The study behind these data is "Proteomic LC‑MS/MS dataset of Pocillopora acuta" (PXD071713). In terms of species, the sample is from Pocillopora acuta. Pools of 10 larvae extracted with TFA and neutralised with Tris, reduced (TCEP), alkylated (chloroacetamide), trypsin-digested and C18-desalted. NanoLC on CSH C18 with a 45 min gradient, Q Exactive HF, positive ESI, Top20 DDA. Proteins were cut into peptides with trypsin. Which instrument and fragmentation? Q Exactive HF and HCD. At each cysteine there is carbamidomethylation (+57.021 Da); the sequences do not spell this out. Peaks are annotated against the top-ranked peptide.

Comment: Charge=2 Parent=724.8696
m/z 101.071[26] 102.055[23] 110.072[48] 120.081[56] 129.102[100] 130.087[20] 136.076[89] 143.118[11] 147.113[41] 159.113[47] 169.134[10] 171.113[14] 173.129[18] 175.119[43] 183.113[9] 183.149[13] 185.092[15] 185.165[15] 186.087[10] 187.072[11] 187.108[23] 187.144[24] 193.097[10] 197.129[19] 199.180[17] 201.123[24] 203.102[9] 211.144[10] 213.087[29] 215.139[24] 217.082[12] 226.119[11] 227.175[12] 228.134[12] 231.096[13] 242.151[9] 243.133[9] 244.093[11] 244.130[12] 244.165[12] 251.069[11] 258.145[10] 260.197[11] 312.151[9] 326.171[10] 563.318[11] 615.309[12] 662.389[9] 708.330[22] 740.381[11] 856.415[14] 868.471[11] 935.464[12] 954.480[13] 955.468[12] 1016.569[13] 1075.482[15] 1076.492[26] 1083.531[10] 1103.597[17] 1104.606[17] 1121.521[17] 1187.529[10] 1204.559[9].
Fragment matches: {"y1 +K": 147.113, "y7": 708.330, "y9 +NI": 935.464, "y11 +GE": 1121.521, "b2 +LT": 215.139, "y1-H2O": 129.102, "y1-NH3": 130.087, "b2-H2O": 197.129, "a2": 187.144, "immonium E": 102.055, "immonium F": 120.081}
Candidate peptides:
* LTLGENIADNGGFK (confidence 0.90)
Mods: none
Theoretical neutral mass: 1447.7307 Da
Precursor mass error: -4.2 ppm
Matched intensity: 29%
Bonds covered: 5 of 13
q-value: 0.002
Observed mass: 1447.725 Da
Order not fixed by the main ion series: L1-T2, G4-E5, N6-I7, A8-F13